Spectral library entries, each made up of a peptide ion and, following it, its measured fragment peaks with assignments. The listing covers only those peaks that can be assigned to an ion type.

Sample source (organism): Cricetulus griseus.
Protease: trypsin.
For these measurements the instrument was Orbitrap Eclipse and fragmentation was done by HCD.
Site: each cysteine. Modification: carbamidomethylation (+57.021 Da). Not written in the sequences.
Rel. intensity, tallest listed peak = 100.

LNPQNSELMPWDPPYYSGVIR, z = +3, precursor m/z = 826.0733
175.119 ... 8 <y1>
226.119 ... 7 <internal PQ>
228.134 ... 4 <b2>
256.145 ... 8 <internal PW-CO>
284.139 ... 11 <internal PW>
340.162 ... 8 <internal NPQ>
399.167 ... 46 <internal PWD>
427.194 ... 4 <internal PQNS>
477.756 ... 12 <y8^2+>
526.283 ... 100 <y9^2+>
531.326 ... 5 <y5>
556.237 ... 5 <internal PQNSE>
669.322 ... 8 <internal PQNSEL>
694.389 ... 11 <y6>
725.362 ... 16 <y12^2+>
783.356 ... 7 <b7>
857.450 ... 7 <y7>
879.422 ... 6 <b8-NH3>
896.446 ... 13 <b8>
954.504 ... 36 <y8>
1010.465 ... 10 <b9-NH3>
1027.488 ... 16 <b9>
1051.557 ... 89 <y9>
1166.584 ... 14 <y10>
1449.718 ... 7 <y12>
Posterior probability: 99%